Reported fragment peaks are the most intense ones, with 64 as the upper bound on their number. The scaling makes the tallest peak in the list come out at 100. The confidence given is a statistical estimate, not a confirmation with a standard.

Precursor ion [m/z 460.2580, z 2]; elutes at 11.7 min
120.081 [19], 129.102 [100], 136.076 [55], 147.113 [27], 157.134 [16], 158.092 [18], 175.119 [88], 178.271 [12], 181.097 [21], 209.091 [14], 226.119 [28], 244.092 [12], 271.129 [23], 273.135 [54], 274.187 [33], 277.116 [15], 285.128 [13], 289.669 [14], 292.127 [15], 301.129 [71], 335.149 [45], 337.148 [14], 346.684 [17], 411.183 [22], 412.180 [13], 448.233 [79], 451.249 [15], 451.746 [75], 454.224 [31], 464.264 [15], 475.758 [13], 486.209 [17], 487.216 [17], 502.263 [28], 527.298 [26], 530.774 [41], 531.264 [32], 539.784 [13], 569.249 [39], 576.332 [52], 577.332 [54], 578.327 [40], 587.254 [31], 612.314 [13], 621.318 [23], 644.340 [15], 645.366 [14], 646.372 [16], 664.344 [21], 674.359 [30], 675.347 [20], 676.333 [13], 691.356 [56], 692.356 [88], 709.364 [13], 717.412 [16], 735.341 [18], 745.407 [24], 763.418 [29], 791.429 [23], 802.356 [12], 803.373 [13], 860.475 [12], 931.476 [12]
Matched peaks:
175.119: y1 +R
464.264: y4 +AFA
664.344: y6 +AE
763.418: y7 +V
527.298: b5
674.359: b6 +F
745.407: b7 +A
158.092: y1-NH3
646.372: a6
717.412: a7
451.249: precursor-H2O^2
451.746: precursor-NH3^2
120.081: imm F
Rank 1: RVAEAFAR
Conf.: 99%
PTMs: none
Elemental formula: C40H66N14O11
Precursor error: -2.3 ppm
Cleavages seen: 6 of 7
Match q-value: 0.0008
Species: Mus musculus
Apparently also in the isolation window: HYQGTVDKLC(+57.02)R, 3+, precursor 459.56. Ions: b2 301.129, y2 335.149, y3 448.233, b4 486.209, y4 576.332, y5 691.356

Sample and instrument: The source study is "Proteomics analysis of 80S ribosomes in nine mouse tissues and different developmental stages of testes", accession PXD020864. Material from Mus musculus was analysed. Sample conditions: material: brain; time: adult; extract: 80S ribosome (monosome) proteins. The peptides result from digestion with trypsin. The peptide ions were fragmented by HCD; the mass spectrometer was Orbitrap Fusion Lumos.